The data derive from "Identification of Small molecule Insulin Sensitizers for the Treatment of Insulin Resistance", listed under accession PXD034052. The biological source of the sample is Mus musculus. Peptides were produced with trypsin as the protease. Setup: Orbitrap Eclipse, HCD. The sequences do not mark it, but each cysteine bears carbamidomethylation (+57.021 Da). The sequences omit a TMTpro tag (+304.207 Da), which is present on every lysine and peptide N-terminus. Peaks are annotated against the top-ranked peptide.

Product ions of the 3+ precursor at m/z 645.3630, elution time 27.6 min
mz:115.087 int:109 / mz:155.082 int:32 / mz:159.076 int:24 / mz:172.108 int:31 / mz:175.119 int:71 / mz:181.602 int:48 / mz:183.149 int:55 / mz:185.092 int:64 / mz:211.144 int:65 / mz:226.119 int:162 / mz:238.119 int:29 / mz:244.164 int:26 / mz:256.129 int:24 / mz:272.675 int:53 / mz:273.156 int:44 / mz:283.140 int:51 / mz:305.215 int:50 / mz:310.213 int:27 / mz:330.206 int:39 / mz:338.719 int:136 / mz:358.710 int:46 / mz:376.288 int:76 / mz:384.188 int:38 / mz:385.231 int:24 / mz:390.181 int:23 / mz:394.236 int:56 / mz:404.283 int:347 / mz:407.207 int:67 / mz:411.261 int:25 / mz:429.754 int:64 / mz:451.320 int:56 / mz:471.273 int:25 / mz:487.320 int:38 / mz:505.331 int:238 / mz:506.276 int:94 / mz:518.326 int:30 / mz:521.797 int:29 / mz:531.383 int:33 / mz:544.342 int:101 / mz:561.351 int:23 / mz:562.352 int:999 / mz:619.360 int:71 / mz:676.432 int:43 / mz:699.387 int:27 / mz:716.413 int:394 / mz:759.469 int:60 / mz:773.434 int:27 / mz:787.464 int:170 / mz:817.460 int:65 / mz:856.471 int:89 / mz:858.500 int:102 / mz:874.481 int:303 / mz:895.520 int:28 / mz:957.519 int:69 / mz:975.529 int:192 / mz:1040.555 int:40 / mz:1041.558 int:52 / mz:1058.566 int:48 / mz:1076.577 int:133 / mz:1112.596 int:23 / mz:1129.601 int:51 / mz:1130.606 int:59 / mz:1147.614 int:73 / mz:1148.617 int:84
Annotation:
- y1, 175.119
- y3, 407.207
- y4, 506.276
- y5, 619.360
- y6, 716.413
- y6^2, 358.710
- y7, 817.460
- y8, 874.481
- y9, 975.529
- y10, 1076.577
- y11, 1147.614
- b1, 404.283
- b2, 505.331
- b3, 562.352
- b5, 787.464
- b6, 858.500
- y3-NH3, 390.181
- y6-NH3, 699.387
- y8-H2O, 856.471
- y9-H2O, 957.519
- y10-H2O, 1058.566
- y11-H2O, 1129.601
- b2-H2O, 487.320
- b3-H2O, 544.342
- a1, 376.288
- a5, 759.469
- int. GP, 155.082
- int. TG, 159.076
- int. PL-CO, 183.149
- int. PL, 211.144
- int. PQ, 226.119
- int. TGP-H2O, 238.119
- int. TGP, 256.129
- int. GPQ, 283.140
- int. PLV, 310.213
- int. TGPQ, 384.188
- int. TPLV, 411.261
- tag ion, 305.215
- y11-H2O isotope, 1130.606
- y11 isotope, 1148.617
First choice: VTGPQATTGTPLVTMR
Match probability: 99%
Modifications: only the fixed ones
Share of listed intensity explained: 81%
Backbone bonds with an ion: 13 of 15
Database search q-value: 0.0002
Protein's organism: Mus musculus
Neutral mass: 1933.067 Da
Order taken from the database: P4-Q5, T14-M15